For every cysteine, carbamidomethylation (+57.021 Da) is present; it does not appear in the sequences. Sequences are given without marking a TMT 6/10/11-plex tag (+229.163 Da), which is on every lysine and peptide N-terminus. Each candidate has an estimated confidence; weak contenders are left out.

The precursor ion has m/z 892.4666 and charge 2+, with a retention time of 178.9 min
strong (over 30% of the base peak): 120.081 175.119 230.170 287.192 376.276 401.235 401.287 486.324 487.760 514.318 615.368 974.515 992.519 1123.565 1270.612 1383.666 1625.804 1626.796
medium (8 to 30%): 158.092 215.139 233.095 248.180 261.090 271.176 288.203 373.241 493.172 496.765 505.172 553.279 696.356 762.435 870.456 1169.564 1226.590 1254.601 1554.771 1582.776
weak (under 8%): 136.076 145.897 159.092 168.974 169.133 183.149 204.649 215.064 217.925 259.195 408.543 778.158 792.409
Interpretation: GNITFETMMEILR
Estimated confidence: confident, 99%
Mods: only the fixed ones | Elemental formula: C75[13C]4H131N18[15N]O23S2 | Theoretical neutral mass: 1782.9211 Da | Error: -1.4 ppm | Share of listed intensity explained: 67% | Backbone bonds with an ion: 11 of 12 | Protein: Secernin-3 (SCRN3, Q0VDG4) | Protein positions: 252-264
Labelled peaks: imm. F (120.081), y1-NH3 (158.092), y1 (175.119), internal-IT (215.139), cleaved tag (230.170), internal-TM (233.095), a1 (259.195), internal-ME (261.090), y2-NH3 (271.176), b1 (287.192), y2 (288.203), a2 (373.241), b2 (401.235), y3 (401.287), a3 (486.324), b3 (514.318), b4 (615.368), b5 (762.435), y6 (792.409), b7-H2O (974.515), b7 (992.519), b8 (1123.565), y9 (1169.564), b9 (1254.601), y10 (1270.612)

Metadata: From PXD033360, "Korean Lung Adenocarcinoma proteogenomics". The sample was sourced from Homo sapiens. Experimental condition: material: lung tissue; clinical group: never-smoker lung adenocarcinoma without EGFR or ALK alteration; extract: tryptic peptides, high-pH reversed-phase fraction, global proteome; fraction: 15. The protease here was trypsin. Fragmentation: HCD; instrument: Q Exactive.